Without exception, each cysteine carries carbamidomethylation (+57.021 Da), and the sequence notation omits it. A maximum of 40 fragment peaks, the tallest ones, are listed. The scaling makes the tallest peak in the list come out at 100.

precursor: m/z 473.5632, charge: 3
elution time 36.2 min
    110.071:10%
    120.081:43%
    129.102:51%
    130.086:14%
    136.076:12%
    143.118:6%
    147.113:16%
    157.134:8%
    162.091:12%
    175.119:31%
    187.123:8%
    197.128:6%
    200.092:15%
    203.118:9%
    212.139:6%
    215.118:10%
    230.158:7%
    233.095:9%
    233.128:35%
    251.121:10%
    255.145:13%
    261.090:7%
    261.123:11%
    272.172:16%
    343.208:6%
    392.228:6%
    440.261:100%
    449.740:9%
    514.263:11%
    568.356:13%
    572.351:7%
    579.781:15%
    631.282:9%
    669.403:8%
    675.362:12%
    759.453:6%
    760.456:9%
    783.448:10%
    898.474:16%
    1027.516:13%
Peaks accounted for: 175.119 y_1 +R; 272.172 y_2 +P; 343.208 y_3 +A; 440.261 y_4 +P; 568.356 y_5 +K; 669.403 y_6 +T; 783.448 y_7 +N; 392.228 y_7++; 898.474 y_8 +D; 449.740 y_8++; 1027.516 y_9 +E; 514.263 y_9++; 579.781 y_10++ +M; 261.123 b_2 +(ac)-AF; 255.145 y_2-NH3; 233.128 a_2; 233.095 internal ME-CO; 261.090 internal ME; 120.081 F immonium
Possible identities:
#1 (ac)-AFMEDNTKPAPR (confidence 99%)
PTMs: acetylation on the N-terminus; Organism: Homo sapiens; Measured neutral mass: 1417.668 Da; Order not shown by the fragments: A1-F2

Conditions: The sample was taken from Homo sapiens. Recorded for this sample: clinical group: histologically normal; time: adult; material: testis; extract: SDS-PAGE gel protein fractionation; method: gel fractionation, LTQ Orbitrap Elite; fraction: 14. Digestion was done with trypsin. Fragmented using HCD.